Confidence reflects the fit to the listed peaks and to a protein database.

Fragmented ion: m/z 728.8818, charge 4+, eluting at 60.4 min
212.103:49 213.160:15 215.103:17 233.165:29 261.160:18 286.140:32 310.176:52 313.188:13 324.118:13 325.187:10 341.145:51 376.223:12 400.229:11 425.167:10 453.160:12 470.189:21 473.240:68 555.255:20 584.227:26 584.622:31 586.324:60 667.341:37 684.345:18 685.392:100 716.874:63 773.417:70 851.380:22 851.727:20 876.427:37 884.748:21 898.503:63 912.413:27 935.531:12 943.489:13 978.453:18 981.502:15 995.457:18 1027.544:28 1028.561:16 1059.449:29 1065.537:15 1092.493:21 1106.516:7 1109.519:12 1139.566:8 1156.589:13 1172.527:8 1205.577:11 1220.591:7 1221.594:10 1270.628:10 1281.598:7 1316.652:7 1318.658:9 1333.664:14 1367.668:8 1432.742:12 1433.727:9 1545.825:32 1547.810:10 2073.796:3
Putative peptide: VKNSEEQYNKIVIPNEENVVIYYK (secure)
Modified residues: none | Calculated mass: 2911.4967 Da | Intensity explained: 64% | Bonds covered: 14 of 23 | Stretches of unproven order: V1-Y8, N18-V19, Y23-K24
Peak labels:
- 212.103: internal PN
- 213.160: internal IV
- 310.176: y2
- 313.188: internal NVV
- 325.187: b3-NH3
- 341.145: internal PNE
- 376.223: internal VIY
- 470.189: internal PNEE
- 473.240: y3
- 584.227: internal PNEEN
- 586.324: y4
- 667.341: b11(2+)
- 684.345: y11(2+)
- 685.392: y5
- 716.874: b12(2+)
- 773.417: b13(2+)
- 898.503: y7
- 943.489: b16(2+)
- 978.453: b8
- 1027.544: y8
- 1092.493: b9
- 1139.566: y9-NH3
- 1156.589: y9
- 1220.591: b10
- 1221.594: b10 isotope
- 1270.628: y10
- 1316.652: b11-NH3
- 1333.664: b11
- 1432.742: b12
- 1545.825: b13
Likely interfering peptide: VDALM[+15.9949]DEINFM[+15.9949]K, 2+, precursor 729.34. Ions: b2 215.103, b3 286.140, y4 555.255, y7 912.413, y8 1059.449, y9 1172.527

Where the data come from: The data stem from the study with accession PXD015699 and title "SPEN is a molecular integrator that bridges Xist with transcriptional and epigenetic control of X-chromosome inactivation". Sample source (organism): Mus musculus. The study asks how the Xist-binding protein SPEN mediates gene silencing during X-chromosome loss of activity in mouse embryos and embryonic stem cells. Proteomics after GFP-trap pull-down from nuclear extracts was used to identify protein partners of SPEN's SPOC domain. Nuclear extracts from 50 million cells, sonication and Benzonase digestion, overnight GFP-trap magnetic agarose immunoprecipitation, five washes. Conditions of this sample: material: nuclear extract; extract: GFP-trap immunoprecipitate. Protease for the digest: trypsin. Spectra were recorded on Q Exactive HF-X using HCD fragmentation.